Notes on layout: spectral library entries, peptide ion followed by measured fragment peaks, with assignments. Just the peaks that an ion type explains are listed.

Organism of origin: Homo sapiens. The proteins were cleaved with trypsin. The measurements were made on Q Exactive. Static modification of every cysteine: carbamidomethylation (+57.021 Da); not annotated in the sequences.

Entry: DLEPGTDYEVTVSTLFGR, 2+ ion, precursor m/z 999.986
(155.082 | 13) <int. PG>
(175.119 | 14) <y1>
(187.108 | 12) <int. VS>
(201.124 | 79) <a2>
(229.119 | 38) <b2>
(232.140 | 13) <y2>
(238.119 | 6) <int. PGT-H2O>
(256.130 | 17) <int. PGT>
(358.162 | 7) <b3>
(371.156 | 56) <int. PGTD>
(379.208 | 18) <y3>
(492.296 | 11) <y4>
(534.219 | 13) <int. PGTDY>
(593.338 | 15) <y5>
(680.374 | 61) <y6>
(779.448 | 30) <y7>
(812.405 | 31) <y15-H2O++>
(821.411 | 98) <y15++>
(880.490 | 100) <y8>
(979.557 | 65) <y9>
(1108.603 | 57) <y10>
(1271.666 | 62) <y11>
(1386.691 | 41) <y12>
(1487.732 | 15) <y13>
(1544.760 | 24) <y14>
(1641.813 | 74) <y15>
Posterior probability: 99%

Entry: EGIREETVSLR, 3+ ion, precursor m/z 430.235
(102.055 | 37) <a1>
(112.087 | 4) <immonium R-NH3>
(158.093 | 8) <y1-NH3>
(173.129 | 17) <int. TV-CO>
(175.119 | 45) <y1>
(201.124 | 12) <int. TV>
(213.087 | 4) <int. ET-H2O>
(231.098 | 4) <int. ET>
(271.177 | 4) <y2-NH3>
(282.146 | 7) <b3-H2O>
(288.203 | 14) <y2>
(358.208 | 5) <y3-NH3>
(375.235 | 100) <y3>
(397.184 | 5) <int. REE-H2O>
(415.196 | 5) <int. REE>
(438.246 | 21) <b4-H2O>
(474.303 | 34) <y4>
(495.272 | 6) <y8++>
(551.811 | 5) <y9++>
(567.288 | 24) <b5-H2O>
(575.350 | 18) <y5>
(580.327 | 13) <y10++>
(696.331 | 28) <b6-H2O>
(797.379 | 18) <b7-H2O>
(815.393 | 4) <b7>
Posterior probability: 99%

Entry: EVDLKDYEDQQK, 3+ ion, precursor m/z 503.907
(129.102 | 100) <y1-H2O>
(130.087 | 14) <y1-NH3>
(136.076 | 68) <immonium Y>
(147.113 | 23) <y1>
(201.123 | 53) <a2>
(211.107 | 13) <b2-H2O>
(229.118 | 9) <b2>
(257.161 | 7) <y2-H2O>
(258.144 | 16) <y2-NH3>
(275.169 | 8) <y2>
(326.134 | 7) <b3-H2O>
(385.217 | 9) <y3-H2O>
(386.206 | 13) <y3-NH3>
(403.230 | 6) <y3>
(472.236 | 9) <int. DLKD>
(518.255 | 30) <y4>
(518.733 | 7) <y8-NH3++>
(527.248 | 16) <y8++>
(583.789 | 7) <y9++>
(629.288 | 7) <y5-H2O>
(641.300 | 13) <y10++>
(647.296 | 15) <y5>
(682.341 | 22) <b6-H2O>
(810.362 | 13) <y6>
(845.402 | 7) <b7-H2O>
(907.379 | 6) <y7-H2O>
(925.388 | 22) <y7>
Posterior probability: 99%

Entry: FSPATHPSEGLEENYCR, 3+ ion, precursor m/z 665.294
(175.119 | 23) <y1>
(207.112 | 58) <a2>
(235.106 | 22) <b2>
(238.118 | 14) <int. SPA-H2O>
(256.129 | 16) <int. SPA>
(335.150 | 9) <y2>
(407.204 | 28) <int. PATH>
(498.214 | 10) <y3>
(612.252 | 29) <y4>
(677.291 | 13) <y11++>
(736.813 | 9) <y12-H2O++>
(741.296 | 43) <y5>
(831.855 | 9) <y14++>
(870.341 | 32) <y6>
(880.386 | 41) <y15++>
(923.904 | 8) <y16++>
(983.421 | 8) <y7>
(1040.443 | 16) <y8>
(1256.515 | 12) <y10>
(1353.572 | 100) <y11>
Posterior probability: 99%

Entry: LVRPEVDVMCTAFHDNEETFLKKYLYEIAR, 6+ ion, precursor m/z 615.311
(292.079 | 9) <int. MC>
(298.177 | 8) <b5++>
(359.241 | 15) <y3>
(369.262 | 12) <b3>
(405.231 | 11) <b7++>
(488.283 | 20) <y4>
(567.365 | 9) <a5>
(592.348 | 5) <y9++>
(595.356 | 54) <b5>
(651.348 | 27) <y5>
(694.424 | 11) <b6>
(722.426 | 10) <y11++>
(723.702 | 13) <y17+++>
(764.428 | 24) <y6>
(796.418 | 9) <y19+++>
(809.452 | 100) <b7>
(830.090 | 15) <y20+++>
(883.443 | 23) <y21+++>
(908.522 | 31) <b8>
(927.117 | 10) <y22+++>
(927.486 | 67) <y7>
(1016.524 | 20) <y16++>
(1055.592 | 40) <y8>
(1085.066 | 17) <y17++>
(1158.603 | 5) <y18++>
Posterior probability: 99%

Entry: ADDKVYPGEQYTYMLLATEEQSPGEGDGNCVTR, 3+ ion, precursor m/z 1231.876
(276.167 | 6) <y2>
(284.125 | 7) <int. PGE>
(412.182 | 8) <b4-H2O>
(430.195 | 4) <b4>
(511.247 | 6) <b5-H2O>
(529.262 | 12) <b5>
(535.269 | 5) <y4>
(581.250 | 19) <y11++>
(624.764 | 5) <y12++>
(692.326 | 26) <b6>
(706.330 | 23) <y6>
(756.837 | 5) <b13-H2O++>
(821.353 | 9) <y7>
(831.355 | 5) <b14++>
(878.378 | 24) <y8>
(887.904 | 5) <b15++>
(975.444 | 5) <b9>
(1007.428 | 5) <y9>
(1064.441 | 12) <y10>
(1143.484 | 4) <y11-H2O>
(1144.483 | 6) <y11-NH3>
(1150.543 | 5) <b20-H2O++>
(1161.496 | 100) <y11>
(1248.528 | 45) <y12>
(1266.571 | 6) <b11>
(1267.582 | 8) <b11 isotope>
(1359.570 | 10) <y13-NH3>
(1367.606 | 4) <b12>
(1376.588 | 14) <y13>
(1487.641 | 5) <y14-H2O>
(1505.629 | 19) <y14>
(1530.665 | 6) <b13>
(1634.676 | 13) <y15>
(1661.714 | 6) <b14>
(1735.721 | 18) <y16>
(1774.808 | 9) <b15>
(1788.742 | 4) <y17-H2O>
(1806.780 | 17) <y17>
(1887.898 | 7) <b16>
(1919.854 | 7) <y18>
(1958.930 | 6) <b17>
Posterior probability: 90%